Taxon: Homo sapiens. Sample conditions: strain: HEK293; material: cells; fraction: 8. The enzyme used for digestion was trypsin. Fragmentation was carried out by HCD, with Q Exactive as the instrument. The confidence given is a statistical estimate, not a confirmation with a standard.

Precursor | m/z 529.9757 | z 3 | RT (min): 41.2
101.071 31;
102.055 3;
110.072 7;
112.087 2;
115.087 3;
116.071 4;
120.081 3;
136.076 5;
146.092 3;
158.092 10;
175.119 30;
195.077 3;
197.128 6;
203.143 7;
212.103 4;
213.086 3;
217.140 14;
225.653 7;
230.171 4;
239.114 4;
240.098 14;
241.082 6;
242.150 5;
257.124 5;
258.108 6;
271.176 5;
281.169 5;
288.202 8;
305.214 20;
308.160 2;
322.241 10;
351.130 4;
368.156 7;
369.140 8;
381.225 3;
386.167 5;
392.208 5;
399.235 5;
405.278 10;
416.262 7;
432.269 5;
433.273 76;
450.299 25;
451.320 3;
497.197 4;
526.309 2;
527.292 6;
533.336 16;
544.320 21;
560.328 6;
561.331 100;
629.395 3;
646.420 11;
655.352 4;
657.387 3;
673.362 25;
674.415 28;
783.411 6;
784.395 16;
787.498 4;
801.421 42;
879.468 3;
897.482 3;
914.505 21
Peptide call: [TMTpro]-QQLLQEQQLR
Certainty: very high, 99%
Formula: C62[13C]7H119N19[15N]2O21
Theoretical neutral mass: 1586.9065 Da
Cleavages seen: 9 of 9
Organism: Homo sapiens
Observed mass: 1586.905 Da
Order not shown by the fragments: none
Annotation:
- b2, 561.331
- b1, 433.273
- y6, 801.421
- imm(Q), 101.071
- y1, 175.119
- b3, 674.415
- y5, 673.362
- y4, 544.320
- y7, 914.505
- tag ion, 305.214
- y6-NH3, 784.395
- a2, 533.336
- int QE-H2O, 240.098
- a3, 646.420
- y1-NH3, 158.092
- a1, 405.278
- y2, 288.202
- int QEQ-H2O, 368.156
- y3, 416.262
- int QE, 258.108
- y6-H2O, 783.411
- y4-NH3, 527.292
- int QQ, 257.124
- y6-H2O^2, 392.208
- int QL, 242.150
- y2-NH3, 271.176
- int QEQ, 386.167
- y3-NH3, 399.235
- b4, 787.498
- y5-H2O, 655.352
- b3-NH3, 657.387
- imm(E), 102.055
- y7-NH3, 897.482
- y4-H2O, 526.309
- imm(R-NH3), 112.087